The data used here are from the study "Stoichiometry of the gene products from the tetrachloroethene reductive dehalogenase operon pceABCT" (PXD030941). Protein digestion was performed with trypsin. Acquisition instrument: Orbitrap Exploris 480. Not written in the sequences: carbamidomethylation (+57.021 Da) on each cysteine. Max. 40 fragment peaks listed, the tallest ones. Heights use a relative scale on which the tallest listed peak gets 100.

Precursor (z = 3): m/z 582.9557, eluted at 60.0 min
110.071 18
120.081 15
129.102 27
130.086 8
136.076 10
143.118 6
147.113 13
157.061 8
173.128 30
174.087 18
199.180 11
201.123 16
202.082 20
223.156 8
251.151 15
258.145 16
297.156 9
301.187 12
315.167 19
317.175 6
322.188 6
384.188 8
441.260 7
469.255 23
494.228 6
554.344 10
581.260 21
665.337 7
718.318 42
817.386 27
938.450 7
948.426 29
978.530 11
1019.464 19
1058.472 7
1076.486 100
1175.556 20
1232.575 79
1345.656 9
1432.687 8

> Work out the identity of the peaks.
y1 +K 147.11 | y4 +MSE 494.23 | y5 +S 581.26 | y6 +H 718.32 | y7 +V 817.39 | y8 +M 948.43 | y9 +A 1019.46 | y10 +G 1076.49 | y11 +V 1175.56 | y12 +G 1232.58 | y13 +I 1345.66 | y14 +S 1432.69 | b2 +NS 202.08 | b3 +L 315.17 | y1-H2O 129.10 | y1-NH3 130.09 | y2-H2O 258.15 | y10-H2O 1058.47 | b3-H2O 297.16 | b4-H2O 384.19 | a2 174.09 | internal SL-CO 173.13 | internal SL 201.12 | H immonium 110.07

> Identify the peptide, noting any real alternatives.
  NSLSIGVGAMVHSMSEK [firm, 99%]

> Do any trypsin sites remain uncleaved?
No missed cleavages.

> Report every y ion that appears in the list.
y1, y4, y5, y6, y7, y8, y9, y10, y11, y12, y13 and y14.

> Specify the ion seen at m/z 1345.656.
The peak at m/z 1345.656 belongs to y13, i.e. the last 13 residues (IGVGAMVHSMSEK), charge 1+.

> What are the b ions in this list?
b2 and b3.